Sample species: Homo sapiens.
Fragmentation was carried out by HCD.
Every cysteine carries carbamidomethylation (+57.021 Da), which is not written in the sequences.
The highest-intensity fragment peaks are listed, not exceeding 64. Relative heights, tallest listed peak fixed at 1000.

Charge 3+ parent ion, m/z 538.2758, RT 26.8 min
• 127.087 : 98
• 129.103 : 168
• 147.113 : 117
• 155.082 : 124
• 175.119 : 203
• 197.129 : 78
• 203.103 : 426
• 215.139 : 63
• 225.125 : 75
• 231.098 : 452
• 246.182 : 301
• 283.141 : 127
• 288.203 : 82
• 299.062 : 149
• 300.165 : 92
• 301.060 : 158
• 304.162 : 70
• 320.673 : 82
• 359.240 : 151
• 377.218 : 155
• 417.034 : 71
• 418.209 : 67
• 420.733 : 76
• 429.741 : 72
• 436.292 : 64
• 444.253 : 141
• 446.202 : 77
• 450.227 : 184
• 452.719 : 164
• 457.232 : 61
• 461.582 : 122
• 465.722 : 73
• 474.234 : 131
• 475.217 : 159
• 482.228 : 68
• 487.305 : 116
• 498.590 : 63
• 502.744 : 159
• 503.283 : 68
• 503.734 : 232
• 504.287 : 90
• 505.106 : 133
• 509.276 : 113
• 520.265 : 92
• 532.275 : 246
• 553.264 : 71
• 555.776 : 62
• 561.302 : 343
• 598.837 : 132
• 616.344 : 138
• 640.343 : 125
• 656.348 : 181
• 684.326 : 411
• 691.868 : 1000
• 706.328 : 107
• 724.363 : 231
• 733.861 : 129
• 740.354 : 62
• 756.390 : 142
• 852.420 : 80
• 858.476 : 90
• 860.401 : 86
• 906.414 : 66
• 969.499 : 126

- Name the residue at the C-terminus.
  It is lysine (K).

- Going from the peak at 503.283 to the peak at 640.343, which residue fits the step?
  Here the gap is 137.060, a match for histidine (H) with its residue mass of 137.059.

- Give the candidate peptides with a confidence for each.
  TEADKVSELHQEVK
Chance of being right: 99%
Alternative assignments: nothing close

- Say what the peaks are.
  129.103 y1-H2O, 147.113 y1, 203.103 a2, 231.098 b2, 246.182 y2, 320.673 y5++, 377.218 y6++, 461.582 y12+++, 503.283 y4, 532.275 parent-H2O+++, 555.776 b10++, 598.837 y10++, 640.343 y5, 656.348 y11++, 684.326 b12++, 691.868 y12++, 733.861 b13++, 756.390 y13++, 860.401 b8, 969.499 y8